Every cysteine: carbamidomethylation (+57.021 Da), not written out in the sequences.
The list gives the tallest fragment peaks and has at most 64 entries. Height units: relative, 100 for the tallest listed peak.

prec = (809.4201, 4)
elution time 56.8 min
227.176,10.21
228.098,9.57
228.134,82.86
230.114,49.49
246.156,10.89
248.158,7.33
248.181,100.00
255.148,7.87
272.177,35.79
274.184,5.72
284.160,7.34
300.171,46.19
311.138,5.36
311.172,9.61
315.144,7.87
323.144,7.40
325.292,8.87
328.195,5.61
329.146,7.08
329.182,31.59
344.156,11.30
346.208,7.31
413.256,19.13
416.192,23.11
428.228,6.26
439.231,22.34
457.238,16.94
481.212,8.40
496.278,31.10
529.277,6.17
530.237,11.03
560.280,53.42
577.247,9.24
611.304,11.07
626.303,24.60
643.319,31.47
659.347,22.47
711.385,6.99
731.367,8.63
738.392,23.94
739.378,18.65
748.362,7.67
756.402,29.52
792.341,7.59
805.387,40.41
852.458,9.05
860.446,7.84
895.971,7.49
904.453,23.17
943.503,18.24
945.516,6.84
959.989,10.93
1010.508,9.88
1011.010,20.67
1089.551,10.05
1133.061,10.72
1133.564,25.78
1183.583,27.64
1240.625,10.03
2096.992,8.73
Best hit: INTQWLLTSGTTEANAWK(+14.02)STLVGHDTFTK (uncertain); else INTQWLLTSGTTE(+14.02)ANAWKSTLVGHDTFTK (uncertain)
Protein: Streptavidin (P22629)
Measured neutral mass: 3233.651 Da
Identified fragments for the leading candidate:
227.176,10.21 <internal LL>
228.098,9.57 <?>
228.134,82.86 <b_2>
230.114,49.49 <internal TQ>
246.156,10.89 <?>
248.158,7.33 <y_2>
248.181,100.00 <?>
255.148,7.87 <?>
272.177,35.79 <internal WL-CO>
274.184,5.72 <?>
284.160,7.34 <?>
300.171,46.19 <internal WL>
311.138,5.36 <?>
311.172,9.61 <b_3-H2O>
315.144,7.87 <internal QW>
323.144,7.40 <?>
325.292,8.87 <?>
328.195,5.61 <?>
329.146,7.08 <?>
329.182,31.59 <b_3>
344.156,11.30 <internal NTQ>
346.208,7.31 <?>
413.256,19.13 <internal WLL>
416.192,23.11 <internal TQW>
428.228,6.26 <internal QWL>
439.231,22.34 <b_4-H2O>
457.238,16.94 <b_4>
481.212,8.40 <?>
496.278,31.10 <y_4>
529.277,6.17 <internal TQWL>
530.237,11.03 <internal NTQW>
560.280,53.42 <?>
577.247,9.24 <?>
611.304,11.07 <y_5>
626.303,24.60 <?>
643.319,31.47 <b_5>
659.347,22.47 <?>
711.385,6.99 <?>
731.367,8.63 <?>
738.392,23.94 <b_6-H2O>
739.378,18.65 <b_6-NH3>
748.362,7.67 <y_6>
756.402,29.52 <b_6>
792.341,7.59 <?>
805.387,40.41 <y_7>
852.458,9.05 <b_7-NH3>
860.446,7.84 <?>
895.971,7.49 <?>
904.453,23.17 <y_8>
943.503,18.24 <?>
945.516,6.84 <?>
959.989,10.93 <y_17^2>
1010.508,9.88 <y_18^2>
1011.010,20.67 <y_18^2+i>
1089.551,10.05 <y_20^2>
1133.061,10.72 <y_21^2>
1133.564,25.78 <y_21^2+i>
1183.583,27.64 <y_22^2>
1240.625,10.03 <?>
2096.992,8.73 <?>

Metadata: Material from Homo sapiens was analysed. Sample details: strain: M9-ENL1; material: cell lysate; extract: neutravidin pull-down with biotinylated micheliolide probe. Enzyme used for proteolysis: trypsin. Instrument: Q Exactive Plus; fragmentation: HCD.